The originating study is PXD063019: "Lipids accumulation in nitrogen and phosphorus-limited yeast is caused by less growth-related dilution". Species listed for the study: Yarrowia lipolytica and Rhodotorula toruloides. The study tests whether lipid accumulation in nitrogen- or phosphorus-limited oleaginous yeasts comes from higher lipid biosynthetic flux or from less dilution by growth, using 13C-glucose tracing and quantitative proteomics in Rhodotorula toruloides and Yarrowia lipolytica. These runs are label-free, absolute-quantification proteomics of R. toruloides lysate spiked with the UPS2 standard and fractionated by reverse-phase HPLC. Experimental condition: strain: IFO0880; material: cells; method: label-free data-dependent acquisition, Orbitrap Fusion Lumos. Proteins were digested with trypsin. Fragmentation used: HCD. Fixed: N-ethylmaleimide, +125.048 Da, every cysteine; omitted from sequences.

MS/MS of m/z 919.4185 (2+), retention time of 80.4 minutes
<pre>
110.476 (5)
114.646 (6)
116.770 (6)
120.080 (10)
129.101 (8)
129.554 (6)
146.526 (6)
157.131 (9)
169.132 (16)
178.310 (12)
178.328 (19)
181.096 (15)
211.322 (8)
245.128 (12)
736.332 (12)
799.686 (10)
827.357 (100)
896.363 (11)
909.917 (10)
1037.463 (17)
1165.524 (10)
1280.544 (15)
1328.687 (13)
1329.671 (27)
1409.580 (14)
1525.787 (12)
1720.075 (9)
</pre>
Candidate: ALPFEDQSVDVCFDK - 0.90
Formula: C82H120N18O28S
Calculated monoisotopic mass: 1836.8240 Da
Bond coverage: 6 of 14
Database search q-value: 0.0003
Precursor neutral mass: 1836.822 Da
Residues the ladder does not order: A1-L2, P3-F4, S8-D10, V11-K15
Peak identities: 736.33 y5, 1037.46 y8, 1165.52 y9, 1280.54 y10, 1409.58 y11, 827.36 y13^2, 129.10 y1-H2O, 157.13 a2, 245.13 internal PF, 120.08 imm. F